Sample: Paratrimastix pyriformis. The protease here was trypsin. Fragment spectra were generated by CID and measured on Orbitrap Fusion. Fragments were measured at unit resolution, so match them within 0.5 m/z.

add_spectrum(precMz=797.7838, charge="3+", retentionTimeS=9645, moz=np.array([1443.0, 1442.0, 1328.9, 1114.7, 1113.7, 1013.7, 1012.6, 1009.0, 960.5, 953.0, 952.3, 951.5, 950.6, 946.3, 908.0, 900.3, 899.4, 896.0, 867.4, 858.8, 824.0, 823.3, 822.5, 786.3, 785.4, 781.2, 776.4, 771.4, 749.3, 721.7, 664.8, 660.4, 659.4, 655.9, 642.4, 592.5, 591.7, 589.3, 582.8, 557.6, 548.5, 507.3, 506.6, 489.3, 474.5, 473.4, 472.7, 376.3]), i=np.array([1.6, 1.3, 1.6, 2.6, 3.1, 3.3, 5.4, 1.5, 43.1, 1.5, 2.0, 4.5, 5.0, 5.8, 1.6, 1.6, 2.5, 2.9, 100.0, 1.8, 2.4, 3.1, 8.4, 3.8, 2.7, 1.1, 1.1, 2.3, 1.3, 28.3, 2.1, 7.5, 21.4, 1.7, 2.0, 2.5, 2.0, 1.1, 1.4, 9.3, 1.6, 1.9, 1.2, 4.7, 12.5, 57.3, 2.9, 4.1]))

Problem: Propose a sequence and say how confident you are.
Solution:
1. (tmt)-VEALEQITSQLQYWPK(tmt): firm, 99%

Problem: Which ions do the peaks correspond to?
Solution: [(867.4, "b13^2"), (473.4, "y2"), (960.5, "b14^2"), (721.7, "b11^2"), (659.4, "y3"), (474.5, "y2 13C"), (557.6, "b8^2"), (822.5, "y4"), (660.4, "y3 13C"), (1012.6, "b7"), (950.6, "y5"), (376.3, "y1"), (1013.7, "b7 13C"), (1113.7, "b8"), (823.3, "y4 13C"), (785.4, "b12^2"), (1114.7, "b8 13C"), (899.4, "b6"), (771.4, "b5"), (664.8, "b10^2"), (900.3, "b6 13C")]

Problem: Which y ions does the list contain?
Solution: y1, y2, y3, y4 and y5.

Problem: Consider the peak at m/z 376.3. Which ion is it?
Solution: Assignment for m/z 376.3: y1, i.e. the last residue (K), charge 1+.

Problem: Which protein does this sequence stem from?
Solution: Protein MAK16 homolog (PAPYR_2647, A0ABQ8URN0), residues 87 to 102.